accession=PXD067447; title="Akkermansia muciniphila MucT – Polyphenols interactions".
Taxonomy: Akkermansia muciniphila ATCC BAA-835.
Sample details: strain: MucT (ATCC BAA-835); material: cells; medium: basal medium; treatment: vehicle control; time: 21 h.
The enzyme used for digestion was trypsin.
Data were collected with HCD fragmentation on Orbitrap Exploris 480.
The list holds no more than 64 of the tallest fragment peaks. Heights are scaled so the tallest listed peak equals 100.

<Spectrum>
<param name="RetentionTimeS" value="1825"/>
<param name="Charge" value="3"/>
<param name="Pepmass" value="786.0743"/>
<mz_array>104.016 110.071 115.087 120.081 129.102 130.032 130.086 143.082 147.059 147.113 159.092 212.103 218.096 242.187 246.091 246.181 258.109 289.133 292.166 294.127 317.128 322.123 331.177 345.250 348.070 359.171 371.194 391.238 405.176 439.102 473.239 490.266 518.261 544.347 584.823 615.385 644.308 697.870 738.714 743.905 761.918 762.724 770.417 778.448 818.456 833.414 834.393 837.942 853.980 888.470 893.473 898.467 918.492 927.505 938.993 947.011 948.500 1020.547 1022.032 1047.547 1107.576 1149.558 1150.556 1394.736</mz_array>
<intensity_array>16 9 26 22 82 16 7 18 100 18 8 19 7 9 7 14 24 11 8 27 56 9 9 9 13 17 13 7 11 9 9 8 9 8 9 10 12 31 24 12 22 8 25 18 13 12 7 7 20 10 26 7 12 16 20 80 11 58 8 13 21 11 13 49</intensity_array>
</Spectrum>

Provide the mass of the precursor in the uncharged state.
It comes to 2355.201 Da, via (m/z − 1.00728) × 3.

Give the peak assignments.
147.113 -> y1+, 246.181 -> y2+, 345.250 -> y3+, 544.347 -> y5+, 615.385 -> y6+, 778.448 -> y7+, 893.473 -> y8+, 584.823 -> y10++, 1394.736 -> y12+, 697.870 -> y12++, 761.918 -> y13++, 818.456 -> y14++, 853.980 -> y15++, 918.492 -> y16++, 947.011 -> y17++, 1020.547 -> y18++, 1107.576 -> y19++, 738.714 -> y19+++, 143.082 -> b2+, 317.128 -> b3+, 129.102 -> y1-H2O+, 130.086 -> y1-NH3+, 115.087 -> a2+, 289.133 -> a3+, 218.096 -> internal-AC(pam)-CO, 242.187 -> internal-LK, 246.091 -> internal-AC(pam), 258.109 -> internal-GEA, 294.127 -> internal-C(pam)F-CO, 322.123 -> internal-C(pam)F, 371.194 -> internal-GEAL, 405.176 -> internal-FGEA, 120.081 -> imm. F

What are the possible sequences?
1. AAC(pam)FGEALKPEFKDYAAQVVK (confidence 90%)